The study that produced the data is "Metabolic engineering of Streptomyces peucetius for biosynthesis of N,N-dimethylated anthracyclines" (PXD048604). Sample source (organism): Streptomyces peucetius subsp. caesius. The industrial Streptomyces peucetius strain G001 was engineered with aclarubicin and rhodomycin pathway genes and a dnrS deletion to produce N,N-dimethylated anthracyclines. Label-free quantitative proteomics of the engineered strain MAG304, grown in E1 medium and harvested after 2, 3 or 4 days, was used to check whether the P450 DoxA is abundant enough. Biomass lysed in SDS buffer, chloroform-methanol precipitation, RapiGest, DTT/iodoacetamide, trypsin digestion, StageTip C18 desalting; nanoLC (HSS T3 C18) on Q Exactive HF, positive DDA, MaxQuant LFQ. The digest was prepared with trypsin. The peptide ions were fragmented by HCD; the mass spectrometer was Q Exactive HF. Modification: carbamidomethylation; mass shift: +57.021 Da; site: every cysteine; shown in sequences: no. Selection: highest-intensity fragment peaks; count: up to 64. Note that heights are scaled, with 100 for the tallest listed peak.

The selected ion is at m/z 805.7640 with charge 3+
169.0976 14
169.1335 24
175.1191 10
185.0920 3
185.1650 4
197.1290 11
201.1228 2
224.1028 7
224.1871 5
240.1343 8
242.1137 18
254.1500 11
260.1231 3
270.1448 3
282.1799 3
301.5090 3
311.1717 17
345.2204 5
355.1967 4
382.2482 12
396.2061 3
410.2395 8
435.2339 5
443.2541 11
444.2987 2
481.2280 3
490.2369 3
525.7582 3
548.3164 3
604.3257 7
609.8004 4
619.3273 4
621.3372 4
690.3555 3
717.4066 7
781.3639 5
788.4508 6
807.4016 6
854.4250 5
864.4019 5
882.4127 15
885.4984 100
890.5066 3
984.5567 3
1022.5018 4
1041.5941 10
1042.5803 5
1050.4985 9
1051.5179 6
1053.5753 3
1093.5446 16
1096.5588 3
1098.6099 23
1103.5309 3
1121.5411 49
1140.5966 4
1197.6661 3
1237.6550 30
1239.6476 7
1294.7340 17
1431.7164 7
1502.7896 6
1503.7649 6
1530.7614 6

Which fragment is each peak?
- 175.1191: y1+
- 345.2204: y3+
- 444.2987: y4+
- 604.3257: y5+
- 717.4066: y6+
- 788.4508: y7+
- 885.4984: y8+
- 443.2541: y8++
- 984.5567: y9+
- 1041.5941: y10+
- 1098.6099: y11+
- 1197.6661: y12+
- 1294.7340: y13+
- 621.3372: b5+
- 311.1717: b5++
- 781.3639: b6+
- 882.4127: b7+
- 490.2369: b8++
- 1050.4985: b9+
- 525.7582: b9++
- 1121.5411: b10+
- 609.8004: b11++
- 1431.7164: b14+
- 1530.7614: b15+
- 864.4019: b7-H2O+
- 481.2280: b8-H2O++
- 1103.5309: b10-H2O+
- 854.4250: a7+
- 1093.5446: a10+
- 1502.7896: a15+
- 169.0976: int. PA
- 169.1335: int. PV-CO
- 197.1290: int. PV
- 201.1228: int. SI
- 240.1343: int. PAA
- 254.1500: int. PVG
- 270.1448: int. TPA
- 282.1799: int. PAL
- 410.2395: int. PVGGV

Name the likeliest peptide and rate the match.
#1 RTYSICTPAAPVGGVPALCVGIR (confident, 99%)

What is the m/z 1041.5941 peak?
That's y10+ at m/z 1041.5941, in other words the last 10 residues (GVPALCVGIR), charge 1+.

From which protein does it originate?
Phenylacetic acid degradation NADH oxidoreductase (paaE, Q700Z0), residues 53 to 75.